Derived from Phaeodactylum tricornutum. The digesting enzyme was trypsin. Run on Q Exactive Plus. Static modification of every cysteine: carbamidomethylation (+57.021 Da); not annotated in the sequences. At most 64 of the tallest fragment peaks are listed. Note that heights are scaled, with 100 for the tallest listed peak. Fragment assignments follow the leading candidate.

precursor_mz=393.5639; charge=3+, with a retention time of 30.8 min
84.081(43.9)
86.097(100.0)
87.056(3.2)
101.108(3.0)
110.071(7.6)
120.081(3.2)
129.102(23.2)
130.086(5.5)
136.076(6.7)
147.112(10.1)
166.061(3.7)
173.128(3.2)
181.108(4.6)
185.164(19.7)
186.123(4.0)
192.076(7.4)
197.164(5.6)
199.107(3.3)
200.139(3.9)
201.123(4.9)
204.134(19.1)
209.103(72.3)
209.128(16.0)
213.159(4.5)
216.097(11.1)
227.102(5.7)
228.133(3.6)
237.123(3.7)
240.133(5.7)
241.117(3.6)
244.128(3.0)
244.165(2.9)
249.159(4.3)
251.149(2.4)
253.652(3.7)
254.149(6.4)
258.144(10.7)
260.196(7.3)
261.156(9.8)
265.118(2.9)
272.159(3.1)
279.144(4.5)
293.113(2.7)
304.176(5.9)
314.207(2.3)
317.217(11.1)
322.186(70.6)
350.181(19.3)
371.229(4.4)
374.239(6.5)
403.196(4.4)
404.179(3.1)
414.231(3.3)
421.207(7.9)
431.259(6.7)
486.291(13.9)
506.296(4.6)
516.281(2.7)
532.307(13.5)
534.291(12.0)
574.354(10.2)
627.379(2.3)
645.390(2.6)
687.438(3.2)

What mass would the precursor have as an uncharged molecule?
Computed: 1177.670 Da. Method: (m/z − 1.00728) × 3.

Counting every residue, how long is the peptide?
Residue count: 10.

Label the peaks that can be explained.
y1 147.11; y2 204.13; y3 317.22; y4 431.26; y5 532.31; y6 645.39; b2 258.14; b3 421.21; b4 534.29; y1-H2O 129.10; y1-NH3 130.09; y2-H2O 186.12; y4-NH3 414.23; y6-H2O 627.38; y7-NH3++ 371.23; b2-H2O 240.13; b2-NH3 241.12; b3-H2O 403.20; b3-NH3 404.18; b4-H2O 516.28; a1 101.11; a4 506.30; immonium K-NH3 84.08; immonium L/I 86.10; immonium N 87.06; immonium Y 136.08

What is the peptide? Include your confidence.
KEYILTNLGK
Assignment confidence: high
Not ruled out: none found

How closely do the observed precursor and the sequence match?
Since the calculated m/z is 393.5642, the error works out to -0.7 ppm.

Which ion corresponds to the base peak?
m/z 86.097 is assigned as immonium L/I, that is, the immonium ion of leucine or isoleucine.

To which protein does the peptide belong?
ATP synthase subunit b', chloroplastic (atpF2, A0T0E8), residues 56 to 65.

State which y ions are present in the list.
y1, y2, y3, y4, y5 and y6.